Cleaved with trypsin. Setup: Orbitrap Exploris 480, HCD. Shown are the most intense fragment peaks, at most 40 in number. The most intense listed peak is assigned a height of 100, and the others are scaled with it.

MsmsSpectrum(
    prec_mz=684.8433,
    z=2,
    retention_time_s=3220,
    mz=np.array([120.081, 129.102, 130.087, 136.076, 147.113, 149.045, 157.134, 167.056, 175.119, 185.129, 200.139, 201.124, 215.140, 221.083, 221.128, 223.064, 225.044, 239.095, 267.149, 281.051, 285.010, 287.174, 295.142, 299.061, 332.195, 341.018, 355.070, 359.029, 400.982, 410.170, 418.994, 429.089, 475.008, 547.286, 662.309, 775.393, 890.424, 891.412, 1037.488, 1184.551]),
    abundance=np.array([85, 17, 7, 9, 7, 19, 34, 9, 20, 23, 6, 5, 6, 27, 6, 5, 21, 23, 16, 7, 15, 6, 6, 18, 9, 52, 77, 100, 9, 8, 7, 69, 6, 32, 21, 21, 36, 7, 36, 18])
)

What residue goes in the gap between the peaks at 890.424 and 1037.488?
They sit 147.064 apart, and that matches phenylalanine (F) (residue mass 147.068).

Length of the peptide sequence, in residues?
12 residues.

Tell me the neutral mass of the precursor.
Multiplying (m/z − 1.00728) by 2 gives a neutral mass of 1367.672 Da.

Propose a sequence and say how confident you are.
ALFFDLDGISDR [firm]

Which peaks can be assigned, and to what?
120.081 = imm F | 157.134 = a2 | 175.119 = y1 | 185.129 = b2 | 332.195 = b3 | 410.170 = internal FFD | 547.286 = y5 | 662.309 = y6 | 775.393 = y7 | 890.424 = y8 | 1037.488 = y9 | 1184.551 = y10

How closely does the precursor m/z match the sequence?
The m/z should be 684.8433 in theory, so the error is -0.1 ppm.

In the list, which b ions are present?
b2 and b3.